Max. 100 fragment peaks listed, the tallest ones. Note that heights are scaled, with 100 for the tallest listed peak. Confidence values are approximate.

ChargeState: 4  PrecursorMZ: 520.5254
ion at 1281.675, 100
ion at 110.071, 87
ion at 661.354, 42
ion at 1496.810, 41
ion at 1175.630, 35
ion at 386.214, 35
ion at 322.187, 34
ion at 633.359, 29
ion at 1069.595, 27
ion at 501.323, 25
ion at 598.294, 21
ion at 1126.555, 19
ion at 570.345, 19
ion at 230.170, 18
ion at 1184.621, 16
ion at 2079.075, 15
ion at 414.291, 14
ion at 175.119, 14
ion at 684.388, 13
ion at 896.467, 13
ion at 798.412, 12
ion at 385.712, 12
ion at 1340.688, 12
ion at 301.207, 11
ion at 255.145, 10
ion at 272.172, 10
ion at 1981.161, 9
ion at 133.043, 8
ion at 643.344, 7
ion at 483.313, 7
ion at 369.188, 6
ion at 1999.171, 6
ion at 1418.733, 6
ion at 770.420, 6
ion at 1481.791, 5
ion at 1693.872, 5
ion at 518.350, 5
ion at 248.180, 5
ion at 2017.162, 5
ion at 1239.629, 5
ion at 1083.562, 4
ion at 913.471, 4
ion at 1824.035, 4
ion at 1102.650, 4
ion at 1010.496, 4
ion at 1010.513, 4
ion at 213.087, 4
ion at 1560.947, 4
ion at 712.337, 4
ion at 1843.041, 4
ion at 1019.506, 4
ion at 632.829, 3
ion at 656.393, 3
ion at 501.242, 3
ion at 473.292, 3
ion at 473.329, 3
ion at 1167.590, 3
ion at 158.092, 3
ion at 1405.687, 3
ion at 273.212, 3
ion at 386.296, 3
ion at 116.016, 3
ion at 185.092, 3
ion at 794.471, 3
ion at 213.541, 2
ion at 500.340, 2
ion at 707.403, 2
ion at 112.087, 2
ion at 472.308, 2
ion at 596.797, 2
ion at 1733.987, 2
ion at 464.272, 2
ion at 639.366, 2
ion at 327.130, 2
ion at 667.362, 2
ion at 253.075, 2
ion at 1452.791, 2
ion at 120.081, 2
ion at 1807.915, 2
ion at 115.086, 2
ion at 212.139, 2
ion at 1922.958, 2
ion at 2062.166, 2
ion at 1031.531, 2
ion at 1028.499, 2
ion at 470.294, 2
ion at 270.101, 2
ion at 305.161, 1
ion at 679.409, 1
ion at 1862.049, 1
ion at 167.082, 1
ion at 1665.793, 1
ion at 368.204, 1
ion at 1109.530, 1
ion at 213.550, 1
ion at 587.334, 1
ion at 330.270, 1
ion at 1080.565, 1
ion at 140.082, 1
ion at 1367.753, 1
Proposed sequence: (tmt)-ALSC(cam)HPDK(tmt)NPDNPR - very strong
PTMs: a TMT 6/10/11-plex tag on the N-terminus, carbamidomethylation on C4 and a TMT 6/10/11-plex tag on K8
Molecular formula: C82[13C]8H145N25[15N]2O27S
Precursor mass error: -0.4 ppm
Explained intensity: 70%
Protein: DnaJ homolog subfamily C member 17 (DNAJC17, Q9NVM6)
Residues whose order the peaks leave open: none
Annotation: 110.071 (Imm-H), 112.087 (Imm-R-NH3), 133.043 (Imm-C(cam)), 158.092 (y1-NH3), 175.119 (y1), 185.092 (int(PD-CO)), 213.087 (int(PD)), 230.170 (intact tag), 255.145 (y2-NH3), 272.172 (y2), 273.212 (a1), 301.207 (b1), 327.130 (int(NPD)), 368.204 (y3-H2O), 369.188 (y3-NH3), 386.214 (y3), 386.296 (a2), 414.291 (b2), 472.308 (int(K(tmt)N)), 473.292 (int(DK(tmt))), 473.329 (a3), 483.313 (b3-H2O), 501.242 (y4), 501.323 (b3), 570.345 (int(PDK(tmt))), 587.334 (int(DK(tmt)N)), 598.294 (y5), 632.829 (y9-NH3^2+), 633.359 (a4), 643.344 (b4-H2O), 661.354 (b4), 684.388 (int(PDK(tmt)N)), 707.403 (int(HPDK(tmt))), 712.337 (y6), 770.420 (a5), 798.412 (b5), 896.467 (int(PDK(tmt)NPD)), 1010.496 (b7), 1069.595 (y7), 1167.590 (y8-NH3), 1184.621 (y8), 1281.675 (y9), 1367.753 (b8), 1418.733 (y10), 1481.791 (b9), 1665.793 (y12), 1693.872 (b11), 1807.915 (b12), 2079.075 (p)

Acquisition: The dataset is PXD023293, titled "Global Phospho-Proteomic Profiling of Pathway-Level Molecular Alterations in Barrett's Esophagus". The sample analysed here came from Homo sapiens. Sample details: material: esophageal biopsy; multiplexed: Barrett's esophagus, paired adjacent normal and non-Barrett's control biopsies. Proteolysis was carried out with trypsin. The mass spectrometer used for acquisition was Q Exactive HF-X. Charge deconvolution was applied to those fragments whose charge was readable.